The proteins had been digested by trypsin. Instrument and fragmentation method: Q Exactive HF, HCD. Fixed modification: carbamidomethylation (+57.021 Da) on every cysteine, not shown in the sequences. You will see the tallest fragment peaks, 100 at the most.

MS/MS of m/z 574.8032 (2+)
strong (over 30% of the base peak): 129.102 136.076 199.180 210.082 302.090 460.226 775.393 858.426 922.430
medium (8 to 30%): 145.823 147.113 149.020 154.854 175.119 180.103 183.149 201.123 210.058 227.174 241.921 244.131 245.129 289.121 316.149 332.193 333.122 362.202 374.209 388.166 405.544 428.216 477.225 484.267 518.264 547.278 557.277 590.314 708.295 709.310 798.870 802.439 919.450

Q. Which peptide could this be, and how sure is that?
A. LIM[Oxidation]GQIDSQK 0.99

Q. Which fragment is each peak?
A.
a2: 199.18
y8: 922.43
y1-H2O: 129.10
y7: 775.39
y8-CH4SO: 858.43
y1: 147.11
y3: 362.20
internal-IDS: 316.15
b3: 374.21
y5: 590.31
internal-M[Oxidation]GQ: 333.12
y9++: 518.26
b2: 227.17
y4: 477.23

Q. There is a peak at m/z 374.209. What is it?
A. m/z: 374.209 | Ion: b3 | Description: the first 3 residues (LIM), charge 1+

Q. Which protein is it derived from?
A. Cell shape-determining protein MreC (BSQ49_04685, A0A3Q8CSM8, Liquorilactobacillus hordei), residues 212 to 221.

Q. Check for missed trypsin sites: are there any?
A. Count: 0.

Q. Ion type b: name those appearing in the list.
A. b2 and b3.